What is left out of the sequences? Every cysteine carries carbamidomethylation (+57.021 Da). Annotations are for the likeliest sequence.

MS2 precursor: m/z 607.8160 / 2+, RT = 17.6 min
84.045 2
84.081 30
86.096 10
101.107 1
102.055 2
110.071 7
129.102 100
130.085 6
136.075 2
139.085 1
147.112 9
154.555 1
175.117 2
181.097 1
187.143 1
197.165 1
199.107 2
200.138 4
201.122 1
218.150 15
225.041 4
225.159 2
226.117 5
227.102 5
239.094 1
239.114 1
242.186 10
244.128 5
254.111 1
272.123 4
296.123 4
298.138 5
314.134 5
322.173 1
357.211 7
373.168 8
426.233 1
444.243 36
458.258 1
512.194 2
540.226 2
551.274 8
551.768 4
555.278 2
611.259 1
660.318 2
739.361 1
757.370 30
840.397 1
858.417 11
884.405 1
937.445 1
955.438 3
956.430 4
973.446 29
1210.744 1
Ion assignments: {"y1": 147.112, "y2": 218.150, "y4": 444.243, "y6": 660.318, "y7": 757.370, "y8": 858.417, "y9": 973.446, "y10 2+": 551.274, "b2": 242.186, "b3": 357.211, "b4": 458.258, "y1-H2O": 129.102, "y1-NH3": 130.085, "y2-H2O": 200.138, "y2-NH3": 201.122, "y4-H2O": 426.233, "y5-H2O": 555.278, "y7-H2O": 739.361, "y8-H2O": 840.397, "y9-H2O": 955.438, "b2-NH3": 225.159, "int TP-H2O": 181.097, "int TP": 199.107, "int EP": 227.102, "int KD": 244.128, "int DTP-H2O": 296.123, "int PEA": 298.138, "int DTP": 314.134, "int PSEPE": 540.226, "imm E-H2O": 84.045, "imm K-NH3": 84.081, "imm L/I": 86.096, "imm K": 101.107, "imm E": 102.055}
Matches:
* LKDTPSEPEAK | 99%
PTMs: none; Theoretical neutral mass: 1213.6190 Da; Mass error: -1.3 ppm; Bonds covered: 8 of 10; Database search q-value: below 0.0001; Species: Mytilus edulis; Residues whose order the peaks leave open: S6-E7, P8-E9

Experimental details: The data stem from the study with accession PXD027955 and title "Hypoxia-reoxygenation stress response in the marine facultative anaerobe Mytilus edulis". Organism of origin: Mytilus edulis. Sample conditions: material: digestive gland mitochondria; extract: phosphoprotein enrichment; treatment: hypoxia-reoxygenation (10 min anoxia, 15 min reoxygenation). Proteins were proteolysed with trypsin. Data were collected on Q Exactive.